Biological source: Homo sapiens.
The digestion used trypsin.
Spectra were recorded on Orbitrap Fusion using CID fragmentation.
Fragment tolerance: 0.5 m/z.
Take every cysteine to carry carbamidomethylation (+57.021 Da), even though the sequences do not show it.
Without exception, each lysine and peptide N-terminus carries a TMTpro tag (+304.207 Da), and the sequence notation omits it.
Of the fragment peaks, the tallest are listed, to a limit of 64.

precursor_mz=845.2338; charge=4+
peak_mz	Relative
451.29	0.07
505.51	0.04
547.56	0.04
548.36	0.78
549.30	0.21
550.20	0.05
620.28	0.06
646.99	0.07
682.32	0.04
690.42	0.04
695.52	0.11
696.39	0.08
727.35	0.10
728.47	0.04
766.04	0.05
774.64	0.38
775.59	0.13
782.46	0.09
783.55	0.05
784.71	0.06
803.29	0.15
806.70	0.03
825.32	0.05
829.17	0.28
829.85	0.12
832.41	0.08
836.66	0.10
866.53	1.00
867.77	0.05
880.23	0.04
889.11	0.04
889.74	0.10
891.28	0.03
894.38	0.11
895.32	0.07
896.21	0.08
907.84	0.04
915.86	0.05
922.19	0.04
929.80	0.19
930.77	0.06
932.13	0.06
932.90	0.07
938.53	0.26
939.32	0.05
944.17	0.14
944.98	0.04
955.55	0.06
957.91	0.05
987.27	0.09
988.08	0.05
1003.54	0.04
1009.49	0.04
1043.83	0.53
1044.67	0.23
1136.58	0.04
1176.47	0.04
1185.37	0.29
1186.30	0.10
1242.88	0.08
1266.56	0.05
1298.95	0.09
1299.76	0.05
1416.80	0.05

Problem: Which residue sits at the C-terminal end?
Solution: K, that is, lysine.

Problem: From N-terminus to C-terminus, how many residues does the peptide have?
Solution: Its length is 24 residues.

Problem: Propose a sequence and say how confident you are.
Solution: LEGPDVSLKGPGVDLPSVNLSM[Oxidation]PK (confidence 99%)

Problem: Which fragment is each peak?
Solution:
548.36 → y2
1043.83 → b15²⁺
774.64 → b9²⁺
1185.37 → b18²⁺
549.30 → y2+i
929.80 → b13²⁺
803.29 → b10²⁺
695.52 → y3
782.46 → y4
1298.95 → b20²⁺
987.27 → b14²⁺
646.99 → y9²⁺
451.29 → y1
783.55 → y4+i
1009.49 → y6
880.23 → b12²⁺

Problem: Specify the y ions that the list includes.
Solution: y1, y2, y3, y4, y6 and y9.

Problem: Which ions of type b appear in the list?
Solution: b9, b10, b12, b13, b14, b15, b18 and b20.